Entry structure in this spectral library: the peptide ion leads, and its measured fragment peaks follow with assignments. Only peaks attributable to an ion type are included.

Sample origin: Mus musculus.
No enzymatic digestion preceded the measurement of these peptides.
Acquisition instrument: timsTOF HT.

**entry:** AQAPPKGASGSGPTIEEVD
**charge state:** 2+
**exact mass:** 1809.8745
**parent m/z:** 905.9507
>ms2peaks
> moz=200.104 | i=11 | ann=b2
> moz=491.197 | i=15 | ann=y4
> moz=595.795 | i=10 | ann=b14-NH3^2
> moz=604.281 | i=17 | ann=y5
> moz=651.841 | i=37 | ann=b15-H2O^2
> moz=660.851 | i=22 | ann=b15^2
> moz=725.371 | i=31 | ann=b16^2
> moz=770.882 | i=52 | ann=y16^2
> moz=789.893 | i=100 | ann=b17^2
> moz=802.376 | i=12 | ann=y7
> moz=806.406 | i=16 | ann=y17^2
> moz=808.432 | i=18 | ann=b9
> moz=839.434 | i=29 | ann=b18^2
> moz=897.442 | i=11 | ann=prec-NH3^2
> moz=952.496 | i=18 | ann=b11
END
Certainty: 99%

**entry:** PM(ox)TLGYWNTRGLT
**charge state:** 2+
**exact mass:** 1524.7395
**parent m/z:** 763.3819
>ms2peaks
> moz=245.098 | i=16 | ann=b2
> moz=459.226 | i=29 | ann=b4
> moz=641.340 | i=12 | ann=y11^2
> moz=661.360 | i=18 | ann=y6
> moz=703.846 | i=16 | ann=b12^2
> moz=706.329 | i=17 | ann=y12-NH3^2
> moz=731.380 | i=69 | ann=prec-CH4SO^2
> moz=731.880 | i=100 | ann=prec-CH4SO^2 13C
> moz=754.374 | i=39 | ann=prec-H2O^2
> moz=847.437 | i=22 | ann=y7
> moz=1010.513 | i=11 | ann=y8
> moz=1067.526 | i=55 | ann=y9
> moz=1180.620 | i=12 | ann=y10
> moz=1281.670 | i=27 | ann=y11
END
Certainty: 99%